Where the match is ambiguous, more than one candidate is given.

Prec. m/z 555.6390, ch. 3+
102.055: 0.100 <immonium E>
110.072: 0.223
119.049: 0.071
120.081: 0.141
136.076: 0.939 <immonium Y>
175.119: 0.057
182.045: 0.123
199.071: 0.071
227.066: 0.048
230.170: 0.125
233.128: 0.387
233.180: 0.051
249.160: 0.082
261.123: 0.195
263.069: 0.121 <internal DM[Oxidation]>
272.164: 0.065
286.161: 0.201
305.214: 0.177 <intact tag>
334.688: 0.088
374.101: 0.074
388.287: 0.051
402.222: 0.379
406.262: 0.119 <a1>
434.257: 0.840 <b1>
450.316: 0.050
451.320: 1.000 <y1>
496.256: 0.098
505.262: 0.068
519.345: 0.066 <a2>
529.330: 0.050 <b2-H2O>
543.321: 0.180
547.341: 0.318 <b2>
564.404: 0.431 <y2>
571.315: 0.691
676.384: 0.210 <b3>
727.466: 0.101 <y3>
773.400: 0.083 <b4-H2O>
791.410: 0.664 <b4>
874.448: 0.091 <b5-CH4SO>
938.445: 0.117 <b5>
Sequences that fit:
1. [TMTpro]-ELEDM[Oxidation]YLK[TMTpro] (99%)
Calculated monoisotopic mass: 1663.8988 Da
Precursor mass error: -2.2 ppm
Matched intensity: 61%
Cleavages seen: 7 of 7
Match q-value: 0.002
Protein's organism: Homo sapiens
Residues whose order the peaks leave open: none

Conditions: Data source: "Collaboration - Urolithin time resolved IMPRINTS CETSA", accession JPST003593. Species sampled: Homo sapiens. Sample details: strain: HEK293; material: cells; fraction: 8. Digested with trypsin. Instrument: Q Exactive (fragmentation by HCD).